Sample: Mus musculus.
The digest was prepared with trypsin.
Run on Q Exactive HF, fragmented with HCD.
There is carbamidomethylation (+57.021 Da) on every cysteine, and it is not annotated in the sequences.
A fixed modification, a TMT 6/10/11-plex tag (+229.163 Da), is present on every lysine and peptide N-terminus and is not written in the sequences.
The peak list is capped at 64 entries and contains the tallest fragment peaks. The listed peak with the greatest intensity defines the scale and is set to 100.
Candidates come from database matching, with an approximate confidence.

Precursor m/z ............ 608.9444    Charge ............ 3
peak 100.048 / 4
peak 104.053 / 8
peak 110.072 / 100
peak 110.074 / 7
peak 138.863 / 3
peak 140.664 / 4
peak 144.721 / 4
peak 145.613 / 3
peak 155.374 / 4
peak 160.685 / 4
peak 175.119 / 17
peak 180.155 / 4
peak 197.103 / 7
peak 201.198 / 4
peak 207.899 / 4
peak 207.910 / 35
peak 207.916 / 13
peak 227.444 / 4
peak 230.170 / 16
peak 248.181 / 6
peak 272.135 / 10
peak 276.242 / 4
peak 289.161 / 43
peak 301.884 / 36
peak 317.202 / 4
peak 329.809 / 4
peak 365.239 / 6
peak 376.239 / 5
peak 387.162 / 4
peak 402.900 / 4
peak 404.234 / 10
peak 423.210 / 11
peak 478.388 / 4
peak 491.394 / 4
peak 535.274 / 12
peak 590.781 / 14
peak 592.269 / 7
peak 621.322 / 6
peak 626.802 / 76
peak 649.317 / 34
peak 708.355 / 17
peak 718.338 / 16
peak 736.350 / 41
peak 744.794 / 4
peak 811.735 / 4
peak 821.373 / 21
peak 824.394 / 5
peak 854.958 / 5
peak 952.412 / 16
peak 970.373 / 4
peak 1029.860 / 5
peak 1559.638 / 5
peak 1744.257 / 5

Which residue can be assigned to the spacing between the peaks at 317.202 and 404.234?
The match is serine (S): gap 87.032, residue mass 87.032.

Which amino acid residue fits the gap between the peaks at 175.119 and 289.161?
The gap equals 114.042 and corresponds to asparagine (N), which has a residue mass of 114.043.

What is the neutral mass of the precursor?
The calculation (m/z − 1.00728) × 3 returns 1823.811 Da.

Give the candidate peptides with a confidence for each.
SSMNSHMTQSTDNR
Assignment confidence: secure, 99%
Also possible: none in contention

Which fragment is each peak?
y1 +R = 175.12, y2 +N = 289.16, y5 +STD = 592.27, y7 +TQ = 821.37, y8 +M = 952.41, b1 +S = 317.20, b2 +S = 404.23, b3 +M = 535.27, b4 +N = 649.32, b5 +S = 736.35, y2-17 = 272.14, y3-17 = 387.16, b5-18 = 718.34, a2 = 376.24, a4 = 621.32, a5 = 708.36, immonium M = 104.05, immonium H = 110.07, whole tag = 230.17

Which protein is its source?
CDKN2A-interacting protein (Cdkn2aip, Q8BI72), residues 244 to 257.

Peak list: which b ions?
b1, b2, b3, b4 and b5.